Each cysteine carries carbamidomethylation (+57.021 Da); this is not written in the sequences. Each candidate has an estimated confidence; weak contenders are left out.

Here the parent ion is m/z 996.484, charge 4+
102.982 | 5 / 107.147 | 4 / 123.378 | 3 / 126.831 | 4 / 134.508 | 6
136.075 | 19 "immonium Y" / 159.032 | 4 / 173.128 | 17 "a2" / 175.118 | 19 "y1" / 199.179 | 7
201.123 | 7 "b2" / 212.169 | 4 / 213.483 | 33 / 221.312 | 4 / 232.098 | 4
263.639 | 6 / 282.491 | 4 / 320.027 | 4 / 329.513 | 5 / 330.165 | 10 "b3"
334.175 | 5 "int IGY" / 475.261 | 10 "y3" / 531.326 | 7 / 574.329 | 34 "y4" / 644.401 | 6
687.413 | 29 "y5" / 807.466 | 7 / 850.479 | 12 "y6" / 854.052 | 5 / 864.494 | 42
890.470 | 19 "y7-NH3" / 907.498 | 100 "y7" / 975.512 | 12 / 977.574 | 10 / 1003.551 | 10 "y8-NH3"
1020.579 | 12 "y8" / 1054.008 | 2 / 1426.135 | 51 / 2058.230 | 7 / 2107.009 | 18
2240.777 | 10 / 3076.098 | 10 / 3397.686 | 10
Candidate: SLEVTNIAKDSMTVCWNRPDSDGGSEIIGYIVEK(carb)R - about even

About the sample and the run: The sample was sourced from Mus musculus. Muscle protein reduced (DTT), alkylated (IAA), trypsin-digested; acetyl-lysine peptides enriched with PTMScan immunoaffinity beads, C18 cleanup; one-hour gradient on Q Exactive HF, technical duplicates. Recorded for this sample: genotype: PABPN1 knockdown (shRNA); extract: acetyl-lysine peptide enrichment. The peptides come from proteins digested with trypsin.